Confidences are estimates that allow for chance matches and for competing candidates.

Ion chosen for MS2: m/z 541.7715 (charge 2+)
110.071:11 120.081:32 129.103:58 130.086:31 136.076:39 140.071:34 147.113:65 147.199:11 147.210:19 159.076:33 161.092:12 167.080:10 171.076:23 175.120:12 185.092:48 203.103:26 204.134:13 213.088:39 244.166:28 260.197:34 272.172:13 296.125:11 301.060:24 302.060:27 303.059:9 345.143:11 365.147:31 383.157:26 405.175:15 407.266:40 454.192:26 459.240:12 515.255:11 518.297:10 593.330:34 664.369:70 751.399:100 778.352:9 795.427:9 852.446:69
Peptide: ETTSAE[Carbamidomethyl]FLK (prob. 90%)
Chemical formula: C47H75N11O18
Calculated monoisotopic mass: 1081.5292 Da
Precursor mass error: -0.7 ppm
Precursor neutral mass: 1081.528 Da
Fragment annotation: 120.081 = immonium F | 129.103 = y1-H2O | 130.086 = y1-NH3 | 147.113 = y1 | 159.076 = internal-SA | 203.103 = a2 | 213.088 = b2-H2O | 260.197 = y2 | 345.143 = internal-SAE[Carbamidomethyl] | 405.175 = internal-AE[Carbamidomethyl]F | 407.266 = y3 | 593.330 = y4 | 664.369 = y5 | 751.399 = y6 | 852.446 = y7

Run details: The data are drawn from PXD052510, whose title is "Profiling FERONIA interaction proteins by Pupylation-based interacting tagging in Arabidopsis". Species: Arabidopsis thaliana. Sample conditions: strain: Col-0; extract: anti-FLAG immunoprecipitation of pupylated proteins. For digestion, trypsin was used. Tandem mass spectra were obtained on Orbitrap Fusion Lumos by means of HCD fragmentation.